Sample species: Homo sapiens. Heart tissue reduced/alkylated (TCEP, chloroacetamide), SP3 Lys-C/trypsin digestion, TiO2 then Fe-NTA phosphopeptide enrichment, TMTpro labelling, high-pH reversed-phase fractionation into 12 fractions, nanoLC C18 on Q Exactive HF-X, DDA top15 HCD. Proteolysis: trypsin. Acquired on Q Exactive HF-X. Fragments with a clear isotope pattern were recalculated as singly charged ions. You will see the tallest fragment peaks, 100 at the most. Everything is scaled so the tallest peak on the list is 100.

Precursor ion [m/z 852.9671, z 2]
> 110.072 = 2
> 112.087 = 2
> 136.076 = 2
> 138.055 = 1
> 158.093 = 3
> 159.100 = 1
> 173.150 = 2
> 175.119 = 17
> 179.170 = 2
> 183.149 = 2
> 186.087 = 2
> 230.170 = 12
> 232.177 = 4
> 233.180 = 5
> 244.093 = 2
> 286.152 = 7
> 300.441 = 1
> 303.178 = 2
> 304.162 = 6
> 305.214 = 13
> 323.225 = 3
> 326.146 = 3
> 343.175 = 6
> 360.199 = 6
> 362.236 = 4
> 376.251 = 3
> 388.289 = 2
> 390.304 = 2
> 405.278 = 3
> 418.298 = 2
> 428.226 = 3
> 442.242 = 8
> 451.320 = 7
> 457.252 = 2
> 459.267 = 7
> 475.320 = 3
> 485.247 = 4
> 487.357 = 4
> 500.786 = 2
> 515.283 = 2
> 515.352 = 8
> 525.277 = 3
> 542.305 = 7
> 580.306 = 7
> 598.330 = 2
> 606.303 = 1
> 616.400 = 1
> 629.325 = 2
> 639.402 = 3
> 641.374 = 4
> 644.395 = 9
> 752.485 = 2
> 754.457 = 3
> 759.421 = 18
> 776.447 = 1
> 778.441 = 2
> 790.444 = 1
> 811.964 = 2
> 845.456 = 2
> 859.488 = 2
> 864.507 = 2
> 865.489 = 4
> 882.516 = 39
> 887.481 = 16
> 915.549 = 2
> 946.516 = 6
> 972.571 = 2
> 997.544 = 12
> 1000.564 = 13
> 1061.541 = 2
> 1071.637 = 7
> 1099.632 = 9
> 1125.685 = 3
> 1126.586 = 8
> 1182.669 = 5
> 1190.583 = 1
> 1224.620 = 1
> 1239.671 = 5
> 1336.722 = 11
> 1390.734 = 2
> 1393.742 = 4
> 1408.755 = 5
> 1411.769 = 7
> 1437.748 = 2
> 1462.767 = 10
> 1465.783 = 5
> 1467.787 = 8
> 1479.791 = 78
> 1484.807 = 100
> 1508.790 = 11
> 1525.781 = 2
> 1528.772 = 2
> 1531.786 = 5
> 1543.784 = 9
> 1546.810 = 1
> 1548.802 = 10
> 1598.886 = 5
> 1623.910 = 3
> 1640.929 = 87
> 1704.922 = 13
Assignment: [TMTpro]-PLEDQLVM[Oxidation]VGQR
How sure: 99%
PTMs: a TMTpro tag on the N-terminus and oxidation on M8
Elemental formula: C67[13C]7H126N18[15N]2O23S
Precursor error: -0.3 ppm
Intensity explained: 35%
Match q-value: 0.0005
Observed mass: 1703.920 Da
Fragment ions: 112.087 R-NH3 immonium, 158.093 y1-NH3, 175.119 y1, 286.152 y2-NH3, 303.178 y2, 305.214 tag ion, 343.175 y3-NH3, 360.199 y3, 442.242 y4-NH3, 459.267 y4, 487.357 a2, 515.352 b2, 542.305 y5-CH4SO, 606.303 y5, 616.400 a3, 641.374 y6-CH4SO, 644.395 b3, 754.457 y7-CH4SO, 759.421 b4, 859.488 a5, 882.516 y8-CH4SO, 887.481 b5, 946.516 y8, 972.571 a6, 997.544 y9-CH4SO, 1000.564 b6, 1061.541 y9, 1071.637 a7, 1099.632 b7, 1126.586 y10-CH4SO, 1182.669 b8-CH4SO, 1190.583 y10, 1239.671 y11-CH4SO, 1704.922 prec